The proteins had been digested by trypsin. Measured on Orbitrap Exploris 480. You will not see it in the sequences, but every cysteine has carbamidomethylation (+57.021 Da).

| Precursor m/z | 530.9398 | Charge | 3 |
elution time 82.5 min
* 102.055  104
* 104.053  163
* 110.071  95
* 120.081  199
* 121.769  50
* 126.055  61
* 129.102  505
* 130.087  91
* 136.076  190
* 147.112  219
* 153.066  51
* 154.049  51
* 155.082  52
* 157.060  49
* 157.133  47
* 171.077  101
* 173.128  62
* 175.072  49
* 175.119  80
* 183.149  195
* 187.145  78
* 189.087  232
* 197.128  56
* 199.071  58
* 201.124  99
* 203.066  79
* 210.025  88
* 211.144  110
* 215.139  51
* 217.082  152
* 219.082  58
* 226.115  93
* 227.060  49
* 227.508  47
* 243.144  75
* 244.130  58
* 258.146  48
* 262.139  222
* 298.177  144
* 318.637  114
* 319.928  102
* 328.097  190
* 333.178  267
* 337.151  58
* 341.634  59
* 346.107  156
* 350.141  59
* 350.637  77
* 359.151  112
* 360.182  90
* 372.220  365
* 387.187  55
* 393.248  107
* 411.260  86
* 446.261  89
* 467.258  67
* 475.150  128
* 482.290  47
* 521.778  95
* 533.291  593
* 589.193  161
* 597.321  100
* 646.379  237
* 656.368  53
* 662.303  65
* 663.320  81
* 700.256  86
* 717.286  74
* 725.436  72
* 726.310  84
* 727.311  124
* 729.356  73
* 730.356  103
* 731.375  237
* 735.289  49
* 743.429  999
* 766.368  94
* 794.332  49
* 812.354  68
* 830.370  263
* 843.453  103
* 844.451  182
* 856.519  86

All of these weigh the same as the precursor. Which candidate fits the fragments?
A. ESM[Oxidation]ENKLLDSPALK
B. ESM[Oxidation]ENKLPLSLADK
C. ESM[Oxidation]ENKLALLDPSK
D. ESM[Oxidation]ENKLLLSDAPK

B - ESM[Oxidation]ENKLPLSLADK.

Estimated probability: 99%
Assigned peaks: 102.055 is a1, 104.053 is imm(M), 129.102 is y1-H2O, 130.087 is y1-NH3, 147.112 is y1, 173.128 is internal LS-CO, 183.149 is internal LP-CO, 189.087 is a2, 199.071 is b2-H2O, 201.124 is internal LS, 211.144 is internal LP, 217.082 is b2, 243.144 is internal NK, 244.130 is y2-H2O, 258.146 is y5-H2O++, 262.139 is y2, 298.177 is internal PLS, 333.178 is y3, 346.107 is b3-H2O, 359.151 is b6-H2O++, 372.220 is y7++, 387.187 is internal SLAD, 411.260 is internal LPLS, 446.261 is y4, 475.150 is b4-H2O, 533.291 is y5, 589.193 is b5-H2O, 597.321 is internal PLSLAD, 646.379 is y6, 717.286 is b6-H2O, 731.375 is y13++, 735.289 is b6, 743.429 is y7, 830.370 is b7-H2O, 856.519 is y8